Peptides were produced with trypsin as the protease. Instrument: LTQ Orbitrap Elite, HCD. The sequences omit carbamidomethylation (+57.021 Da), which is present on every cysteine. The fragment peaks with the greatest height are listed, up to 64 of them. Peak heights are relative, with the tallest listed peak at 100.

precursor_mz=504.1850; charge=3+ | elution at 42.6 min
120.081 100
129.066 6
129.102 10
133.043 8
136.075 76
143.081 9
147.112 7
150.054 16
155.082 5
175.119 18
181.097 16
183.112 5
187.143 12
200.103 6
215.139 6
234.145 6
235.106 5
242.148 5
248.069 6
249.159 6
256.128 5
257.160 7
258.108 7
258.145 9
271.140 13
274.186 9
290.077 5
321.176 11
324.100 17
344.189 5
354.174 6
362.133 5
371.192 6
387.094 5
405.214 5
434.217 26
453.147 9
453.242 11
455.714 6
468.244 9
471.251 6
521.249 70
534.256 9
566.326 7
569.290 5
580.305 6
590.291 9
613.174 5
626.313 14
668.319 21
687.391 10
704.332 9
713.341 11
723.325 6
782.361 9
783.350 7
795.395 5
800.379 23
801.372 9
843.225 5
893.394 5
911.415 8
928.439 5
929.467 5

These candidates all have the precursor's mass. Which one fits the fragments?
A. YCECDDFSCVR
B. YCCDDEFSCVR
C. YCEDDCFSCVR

A (YCECDDFSCVR). The b and y ions that match come to 10 for A, 7 for B and 8 for C.

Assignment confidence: 0.99
Peak annotations:
175.119 y1 +R
274.186 y2 +V
434.217 y3 +C
521.249 y4 +S
668.319 y5 +F
783.350 y6 +D
324.100 b2 +YC
453.147 b3 +E
613.174 b4 +C
843.225 b6 +DD
257.160 y2-NH3
235.106 int. FS
248.069 int. SC
290.077 int. CE
120.081 imm(F)
133.043 imm(C(cam))
136.075 imm(Y)
Likely interfering peptide: AAQVTIQSSGTFSSK (3+), giving b2 143.081, y1 147.112, y2 234.145, b3 271.140, y3 321.176, y4 468.244, y5 569.290, y6 626.313, y7 713.341, y8 800.379, y9 928.439